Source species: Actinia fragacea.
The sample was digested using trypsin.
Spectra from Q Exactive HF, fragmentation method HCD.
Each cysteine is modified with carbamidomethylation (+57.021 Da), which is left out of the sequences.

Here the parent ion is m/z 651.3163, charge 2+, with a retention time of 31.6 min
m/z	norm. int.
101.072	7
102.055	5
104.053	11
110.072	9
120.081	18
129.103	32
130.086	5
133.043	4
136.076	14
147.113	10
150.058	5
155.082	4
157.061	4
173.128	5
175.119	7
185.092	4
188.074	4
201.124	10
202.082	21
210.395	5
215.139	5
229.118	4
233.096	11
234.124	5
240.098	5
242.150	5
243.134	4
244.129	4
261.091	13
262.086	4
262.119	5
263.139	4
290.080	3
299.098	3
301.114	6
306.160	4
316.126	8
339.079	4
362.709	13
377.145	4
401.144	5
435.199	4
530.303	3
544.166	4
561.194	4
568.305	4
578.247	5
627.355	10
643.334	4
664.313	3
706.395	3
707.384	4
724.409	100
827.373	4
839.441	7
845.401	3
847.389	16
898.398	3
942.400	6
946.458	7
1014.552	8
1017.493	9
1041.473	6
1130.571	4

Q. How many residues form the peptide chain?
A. 12 residues.

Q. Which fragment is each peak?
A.
724.409 y7
202.082 b2
120.081 imm. F
362.709 y7++
627.355 y6
316.126 b3
175.119 y1
839.441 y8
101.072 imm. Q
707.384 y7-NH3
377.145 int(NFD)
561.194 b5-NH3
299.098 b3-NH3
530.303 y5

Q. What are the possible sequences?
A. SNNFDPPGGLQR
Posterior probability: 99%

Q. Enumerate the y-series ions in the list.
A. y1, y5, y6, y7 and y8.

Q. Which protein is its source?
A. Uncharacterized protein LOC116291996 (LOC116291996, A0A6P8HGW9, Actinia tenebrosa), residues 43 to 54 (other genes whose proteins hold it: 1).

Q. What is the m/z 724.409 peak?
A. The ion observed at m/z 724.409 is y7. It represents the last 7 residues (PPGGLQR), charge 1+.